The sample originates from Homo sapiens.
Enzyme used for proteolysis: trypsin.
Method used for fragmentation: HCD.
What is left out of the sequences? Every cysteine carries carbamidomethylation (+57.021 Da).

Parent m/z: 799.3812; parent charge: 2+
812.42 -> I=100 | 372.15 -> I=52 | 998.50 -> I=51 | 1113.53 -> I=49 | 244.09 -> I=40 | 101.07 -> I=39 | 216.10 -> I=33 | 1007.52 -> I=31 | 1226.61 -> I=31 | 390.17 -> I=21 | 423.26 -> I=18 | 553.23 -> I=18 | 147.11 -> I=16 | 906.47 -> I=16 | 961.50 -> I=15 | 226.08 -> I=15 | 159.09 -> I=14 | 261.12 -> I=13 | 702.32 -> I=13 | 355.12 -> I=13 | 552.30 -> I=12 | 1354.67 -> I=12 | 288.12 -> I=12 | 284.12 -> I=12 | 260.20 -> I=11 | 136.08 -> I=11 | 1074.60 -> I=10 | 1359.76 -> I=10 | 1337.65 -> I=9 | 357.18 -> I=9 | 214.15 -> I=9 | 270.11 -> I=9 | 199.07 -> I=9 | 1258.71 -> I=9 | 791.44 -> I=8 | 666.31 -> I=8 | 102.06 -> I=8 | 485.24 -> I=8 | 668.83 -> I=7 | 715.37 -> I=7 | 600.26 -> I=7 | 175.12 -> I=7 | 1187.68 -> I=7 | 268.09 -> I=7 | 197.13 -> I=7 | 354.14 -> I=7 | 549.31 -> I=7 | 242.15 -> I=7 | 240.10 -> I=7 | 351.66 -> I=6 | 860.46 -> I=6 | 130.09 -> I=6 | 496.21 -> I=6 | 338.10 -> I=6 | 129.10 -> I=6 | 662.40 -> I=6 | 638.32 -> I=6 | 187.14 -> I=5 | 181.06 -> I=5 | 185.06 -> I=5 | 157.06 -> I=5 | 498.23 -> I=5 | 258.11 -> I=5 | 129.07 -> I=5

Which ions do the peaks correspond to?
mz,ion
147.11,y1
260.20,y2
423.26,y3
552.30,y4
715.37,y5
812.42,y6
998.50,y7
1113.53,y8
1226.61,y9
1354.67,y10
244.09,b2
372.15,b3
485.24,b4
600.26,b5
129.10,y1-H2O
130.09,y1-NH3
1337.65,y10-NH3
668.83,y10-H2O^2
226.08,b2-H2O
354.14,b3-H2O
355.12,b3-NH3
216.10,a2
214.15,int(QL-CO)
240.10,int(EQ-H2O)
242.15,int(QL)
258.11,int(EQ)
357.18,int(QLD)
390.17,int(PYE)
553.23,int(PYEY)
666.31,int(PYEYL)
101.07,immonium Q
102.06,immonium E
136.08,immonium Y
159.09,immonium W

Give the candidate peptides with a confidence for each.
NEQLDWPYEYLK
Confidence in the match: very high

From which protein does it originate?
Polyunsaturated fatty acid lipoxygenase ALOX12 (ALOX12, P18054), residues 642 to 653.